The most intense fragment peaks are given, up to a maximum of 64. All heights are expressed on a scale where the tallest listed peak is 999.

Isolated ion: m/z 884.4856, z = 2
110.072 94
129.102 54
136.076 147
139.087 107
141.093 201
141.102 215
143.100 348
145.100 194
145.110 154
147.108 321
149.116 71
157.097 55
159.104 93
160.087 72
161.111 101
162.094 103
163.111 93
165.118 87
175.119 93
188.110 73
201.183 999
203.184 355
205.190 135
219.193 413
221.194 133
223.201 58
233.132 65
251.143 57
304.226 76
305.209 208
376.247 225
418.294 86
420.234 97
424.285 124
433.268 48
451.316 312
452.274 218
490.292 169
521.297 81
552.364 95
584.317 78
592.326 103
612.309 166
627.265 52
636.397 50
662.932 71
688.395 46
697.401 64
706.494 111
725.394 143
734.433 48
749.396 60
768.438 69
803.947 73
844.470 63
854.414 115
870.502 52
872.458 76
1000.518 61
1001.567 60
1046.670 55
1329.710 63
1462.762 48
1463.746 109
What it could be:
1. (itraq8)-FC(cam)LFQSETK(itraq8): fairly confident
PTMs: an iTRAQ 8-plex tag on the N-terminus, carbamidomethylation on C2 and an iTRAQ 8-plex tag on K9
Chemical formula: C66[13C]14H126N18[15N]2O22S
Monoisotopic mass: 1766.9487 Da
Precursor mass error: +4.5 ppm
Intensity explained: 20%
Bond coverage: 7 of 8
Source protein: Lactotransferrin (LTF, P02788)
Protein positions: 650-658
Taxon: Homo sapiens
Observed mass: 1766.957 Da
Stretches of unproven order: S6-E7
Fragment assignments: 451.316 = y1, 552.364 = y2, 768.438 = y4, 452.274 = b1, 612.309 = b2, 725.394 = b3, 872.458 = b4, 1000.518 = b5, 424.285 = a1, 584.317 = a2, 697.401 = a3, 844.470 = a4, 305.209 = whole tag

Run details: Organism(s): Homo sapiens. Experimental condition: material: uterosacral ligament connective tissue. Digested with trypsin. Instrument used: Q Exactive.